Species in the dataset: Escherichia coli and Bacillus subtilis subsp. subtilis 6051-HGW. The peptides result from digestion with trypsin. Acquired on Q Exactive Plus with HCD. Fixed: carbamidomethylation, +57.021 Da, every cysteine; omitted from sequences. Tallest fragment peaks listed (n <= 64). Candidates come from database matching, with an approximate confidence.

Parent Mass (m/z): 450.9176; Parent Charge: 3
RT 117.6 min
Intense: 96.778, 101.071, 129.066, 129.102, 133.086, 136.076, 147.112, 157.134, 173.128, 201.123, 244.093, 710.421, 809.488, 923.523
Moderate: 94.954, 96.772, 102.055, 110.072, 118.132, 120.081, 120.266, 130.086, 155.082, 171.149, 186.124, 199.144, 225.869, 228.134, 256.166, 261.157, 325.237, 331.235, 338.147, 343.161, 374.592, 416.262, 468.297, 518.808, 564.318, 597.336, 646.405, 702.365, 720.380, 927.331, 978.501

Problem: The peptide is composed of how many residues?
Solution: The peptide has 13 residues.

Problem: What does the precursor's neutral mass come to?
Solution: The expression (m/z − 1.00728) × 3 evaluates to 1349.731 Da.

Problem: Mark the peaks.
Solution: 147.112 y1 +K; 331.235 y3 +AL; 468.297 y4 +H; 597.336 y5 +E; 710.421 y6 +L; 809.488 y7 +V; 923.523 y8 +N; 518.808 y9++ +I; 129.066 b2 +AG; 129.102 y1-H2O; 130.086 y1-NH3; 101.071 a2; 244.093 GAD internal; 338.147 EHA internal; 343.161 DIN internal; 102.055 imm(E); 110.072 imm(H)

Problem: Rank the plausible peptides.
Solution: AGADINVLEHALK 99%